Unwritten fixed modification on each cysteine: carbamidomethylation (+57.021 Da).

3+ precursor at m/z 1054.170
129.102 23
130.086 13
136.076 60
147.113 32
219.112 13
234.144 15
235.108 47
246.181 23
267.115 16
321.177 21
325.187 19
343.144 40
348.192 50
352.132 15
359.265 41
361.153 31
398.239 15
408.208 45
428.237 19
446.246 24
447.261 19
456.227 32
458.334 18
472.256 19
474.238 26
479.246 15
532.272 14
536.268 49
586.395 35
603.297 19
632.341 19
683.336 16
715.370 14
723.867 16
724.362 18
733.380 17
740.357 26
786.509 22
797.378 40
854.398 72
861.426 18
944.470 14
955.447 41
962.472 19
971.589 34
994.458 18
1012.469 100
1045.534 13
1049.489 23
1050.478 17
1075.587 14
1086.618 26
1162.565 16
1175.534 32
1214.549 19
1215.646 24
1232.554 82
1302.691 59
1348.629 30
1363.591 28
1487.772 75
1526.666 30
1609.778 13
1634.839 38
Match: YAIVGQTQTLTSGSGAVYMGYGTGGGFGASSSK
Confidence: 0.99
Matched intensity: 56%; Cleavages seen: 22 of 32; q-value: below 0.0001; Protein: DUF4136 domain-containing protein (HCBAA847_2062, A0AAI8MPA6); Measured neutral mass: 3159.488 Da; Stretches of unproven order: Y1-A2, G5-Q6, Q8-L10, T11-V17
Annotation:
y1: 147.113
y2: 234.144
y3: 321.177
y4: 408.208
y5: 479.246
y6: 536.268
y7: 683.336
y8: 740.357
y9: 797.378
y10: 854.398
y11: 955.447
y12: 1012.469
y13: 1175.534
y14: 1232.554
y15: 1363.591
y16: 1526.666
y26^2: 1214.549
b2: 235.108
b3: 348.192
b4: 447.261
b6: 632.341
b10: 1075.587
b17: 1634.839
y1-18: 129.102
y1-17: 130.086
y12-18: 994.458
y29-18^2: 1348.629
b7-18: 715.370
int YMG: 352.132
int IVGQ: 398.239
Y immonium: 136.076
Looks chimeric with: AGMTLFGQSEDGQTVQVIVK/2 at m/z 1054.54, with y2 246.181, y3 359.265, b4 361.153, y4 458.334, b5 474.238, y5 586.395, y7 786.509, y9 971.589, y10 1086.618, y12 1302.691, y14 1487.772

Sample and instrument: Taxonomy: Helicobacter cinaedi CCUG 18818 = ATCC BAA-847. The sample: strain: ATCC BAA-847. The sample was digested using trypsin. The data come from Q Exactive HF.